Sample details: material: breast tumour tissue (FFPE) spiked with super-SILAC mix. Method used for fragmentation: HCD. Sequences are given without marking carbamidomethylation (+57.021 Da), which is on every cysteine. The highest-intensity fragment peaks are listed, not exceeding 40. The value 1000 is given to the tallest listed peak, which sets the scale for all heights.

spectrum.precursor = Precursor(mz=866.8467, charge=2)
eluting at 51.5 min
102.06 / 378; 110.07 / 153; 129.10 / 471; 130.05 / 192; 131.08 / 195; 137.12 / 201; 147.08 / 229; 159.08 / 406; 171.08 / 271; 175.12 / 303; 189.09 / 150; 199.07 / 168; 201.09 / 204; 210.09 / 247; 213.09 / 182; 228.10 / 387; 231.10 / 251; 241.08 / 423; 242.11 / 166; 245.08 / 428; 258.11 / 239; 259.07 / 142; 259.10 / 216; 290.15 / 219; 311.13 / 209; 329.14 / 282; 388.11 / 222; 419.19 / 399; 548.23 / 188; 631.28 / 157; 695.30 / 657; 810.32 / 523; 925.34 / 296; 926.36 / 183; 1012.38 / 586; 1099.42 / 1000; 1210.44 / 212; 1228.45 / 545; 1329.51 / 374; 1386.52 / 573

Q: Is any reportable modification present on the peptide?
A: The answer is no.

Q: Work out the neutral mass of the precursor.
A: The m/z less the proton mass (1.00728), all multiplied by 2, is 1731.679 Da.

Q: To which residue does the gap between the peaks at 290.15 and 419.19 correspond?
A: gap=129.04; residue=glutamate (E); residue mass=129.04

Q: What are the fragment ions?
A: 1099.42 = y9 | 695.30 = y5 | 1012.38 = y8 | 1386.52 = y12 | 1228.45 = y10 | 810.32 = y6 | 159.08 = b2 | 419.19 = y3 | 228.10 = b3-H2O | 102.06 = Imm-E | 1329.51 = y11 | 329.14 = b4-H2O | 171.08 = int(ST-H2O) | 231.10 = int(TE) | 290.15 = y2 | 1210.44 = y10-H2O | 131.08 = a2 | 548.23 = y4 | 213.09 = int(TE-H2O) | 189.09 = int(ST)

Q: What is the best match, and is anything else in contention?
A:
- ASSTGTESSDDFEERD 0.99

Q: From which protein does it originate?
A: GEM-interacting protein (GMIP, Q9P107), residues 452 to 467.